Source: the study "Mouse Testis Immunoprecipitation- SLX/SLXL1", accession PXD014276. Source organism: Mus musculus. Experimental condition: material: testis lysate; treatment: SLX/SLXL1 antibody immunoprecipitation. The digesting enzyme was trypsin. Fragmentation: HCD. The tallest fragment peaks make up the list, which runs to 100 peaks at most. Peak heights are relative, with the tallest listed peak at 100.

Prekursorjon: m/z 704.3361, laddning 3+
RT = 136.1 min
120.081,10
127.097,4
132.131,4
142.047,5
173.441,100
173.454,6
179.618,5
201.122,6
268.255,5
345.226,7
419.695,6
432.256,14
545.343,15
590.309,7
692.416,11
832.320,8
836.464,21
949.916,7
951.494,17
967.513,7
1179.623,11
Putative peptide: NTPQC[+57.0215]SLMDLDGSFLSVAR [0.90]
PTMs: carbamidomethylation on C5; Formula: C88H143N25O31S2; Monoisotopic mass: 2109.9823 Da; Bond coverage: 7 of 18; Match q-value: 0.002; Measured neutral mass: 2109.986 Da; Residues the ladder does not order: N1-M8, D9-L10, G12-S13, V17-R19
Marked peaks:
120.081 → immonium F
201.122 → internal-SL
345.226 → y(3)
432.256 → y(4)
545.343 → y(5)
590.309 → y(11)^2
692.416 → y(6)
836.464 → y(8)
951.494 → y(9)
1179.623 → y(11)